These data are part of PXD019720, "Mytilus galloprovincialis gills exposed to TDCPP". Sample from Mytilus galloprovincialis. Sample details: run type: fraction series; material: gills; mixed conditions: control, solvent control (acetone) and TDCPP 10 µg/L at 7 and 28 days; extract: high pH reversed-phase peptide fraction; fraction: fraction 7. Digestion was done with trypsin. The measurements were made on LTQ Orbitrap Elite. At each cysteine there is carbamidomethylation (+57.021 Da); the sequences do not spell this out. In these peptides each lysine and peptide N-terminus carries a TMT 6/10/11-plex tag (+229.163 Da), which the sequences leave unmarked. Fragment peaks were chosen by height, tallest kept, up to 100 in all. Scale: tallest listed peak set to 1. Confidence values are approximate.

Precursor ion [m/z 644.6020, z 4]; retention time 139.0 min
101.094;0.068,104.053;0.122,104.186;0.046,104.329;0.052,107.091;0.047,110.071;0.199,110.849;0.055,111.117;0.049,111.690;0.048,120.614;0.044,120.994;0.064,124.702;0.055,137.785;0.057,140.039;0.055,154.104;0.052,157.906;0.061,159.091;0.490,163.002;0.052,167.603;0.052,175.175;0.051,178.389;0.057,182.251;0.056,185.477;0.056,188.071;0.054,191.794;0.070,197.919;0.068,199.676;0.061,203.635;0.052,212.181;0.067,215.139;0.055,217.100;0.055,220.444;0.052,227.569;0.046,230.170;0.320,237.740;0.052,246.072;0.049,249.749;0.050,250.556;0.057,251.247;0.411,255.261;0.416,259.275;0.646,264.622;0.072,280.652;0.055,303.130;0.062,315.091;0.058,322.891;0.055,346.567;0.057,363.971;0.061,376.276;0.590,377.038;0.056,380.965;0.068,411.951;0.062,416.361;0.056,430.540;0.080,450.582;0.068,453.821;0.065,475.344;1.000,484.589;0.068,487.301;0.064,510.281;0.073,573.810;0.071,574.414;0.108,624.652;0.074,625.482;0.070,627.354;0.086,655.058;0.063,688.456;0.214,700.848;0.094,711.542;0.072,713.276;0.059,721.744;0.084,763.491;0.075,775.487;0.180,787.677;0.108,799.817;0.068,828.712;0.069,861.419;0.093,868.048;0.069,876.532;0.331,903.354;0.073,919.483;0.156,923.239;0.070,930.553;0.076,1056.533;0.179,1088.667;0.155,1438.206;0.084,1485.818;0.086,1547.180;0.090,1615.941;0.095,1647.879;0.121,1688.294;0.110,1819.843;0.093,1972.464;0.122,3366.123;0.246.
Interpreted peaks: y2 at 475.344; y1 at 376.276; immonium W at 159.091; y6 at 876.532; cleaved tag at 230.170; y4 at 688.456; immonium H at 110.071; y5 at 775.487; b6 at 1056.533; b5 at 919.483; immonium M at 104.053; y3 at 574.414; b9^2 at 700.848; int. TSN at 303.130
Match: RFEQEHMVNWITSNVVK (prob. 99%)
Precursor mass error: +0.2 ppm | Matched intensity: 37% | Backbone bonds with an ion: 9 of 16 | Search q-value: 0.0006 | Precursor neutral mass: 2574.379 Da | Order taken from the database: R1-E5, M7-N9, W10-I11